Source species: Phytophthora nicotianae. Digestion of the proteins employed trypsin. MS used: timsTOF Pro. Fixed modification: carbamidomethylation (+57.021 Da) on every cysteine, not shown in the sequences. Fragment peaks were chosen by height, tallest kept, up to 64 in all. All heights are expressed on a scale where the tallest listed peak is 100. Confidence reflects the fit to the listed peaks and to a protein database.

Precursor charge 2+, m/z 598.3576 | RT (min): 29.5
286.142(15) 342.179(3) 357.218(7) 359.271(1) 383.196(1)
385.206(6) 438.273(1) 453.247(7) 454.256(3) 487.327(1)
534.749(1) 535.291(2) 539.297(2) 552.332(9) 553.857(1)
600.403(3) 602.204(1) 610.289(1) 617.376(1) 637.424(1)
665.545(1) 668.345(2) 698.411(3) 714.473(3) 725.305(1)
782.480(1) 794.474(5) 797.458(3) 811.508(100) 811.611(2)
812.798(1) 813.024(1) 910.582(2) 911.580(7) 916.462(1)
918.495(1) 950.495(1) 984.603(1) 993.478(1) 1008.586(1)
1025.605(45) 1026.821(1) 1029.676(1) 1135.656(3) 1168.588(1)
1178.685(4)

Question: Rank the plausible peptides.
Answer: AVDVPNLQVIK
Match confidence: 99%

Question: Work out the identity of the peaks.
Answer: {"y3": 359.271, "y4": 487.327, "y5": 600.403, "y7": 811.508, "y8": 910.582, "y9": 1025.605, "b3": 286.142, "b4": 385.206, "y7-NH3": 794.474, "y9-NH3": 1008.586, "b9-H2O": 918.495, "a4": 357.218, "internal-PNLQ": 453.247}

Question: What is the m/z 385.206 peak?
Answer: m/z 385.206 corresponds to b4, i.e. the first 4 residues (AVDV), charge 1+.

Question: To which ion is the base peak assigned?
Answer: The annotation at m/z 811.508 is y7, which stands for the last 7 residues (PNLQVIK), charge 1+.

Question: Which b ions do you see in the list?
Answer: b3 and b4.